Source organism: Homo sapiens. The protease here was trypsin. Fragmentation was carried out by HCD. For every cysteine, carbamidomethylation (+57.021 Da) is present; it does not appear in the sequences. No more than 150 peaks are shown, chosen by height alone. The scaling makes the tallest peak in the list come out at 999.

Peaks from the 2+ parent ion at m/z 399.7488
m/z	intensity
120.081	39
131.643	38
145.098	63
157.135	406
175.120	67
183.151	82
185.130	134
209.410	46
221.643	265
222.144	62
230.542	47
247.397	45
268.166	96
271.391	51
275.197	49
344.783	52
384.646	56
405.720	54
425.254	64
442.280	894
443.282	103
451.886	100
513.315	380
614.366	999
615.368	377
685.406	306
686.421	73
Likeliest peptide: LATAPLGR
Assignment confidence: near certain
Precursor mass error: +8.9 ppm; Intensity explained: 84%; Backbone bonds with an ion: 5 of 7; Protein: Protein CIMAP1D (CIMAP1D, Q3SX64); Residues: 12-19; Precursor neutral mass: 797.483 Da; Order not fixed by the main ion series: P5-G7
Ion assignments: 614.366 = y6, 442.280 = y4, 157.135 = a2, 513.315 = y5, 615.368 = y6 13C, 685.406 = y7, 221.643 = y4 2+, 185.130 = b2, 443.282 = y4 13C, 268.166 = b3-H2O, 175.120 = y1, 425.254 = y4-NH3, 222.144 = y4 2+ 13C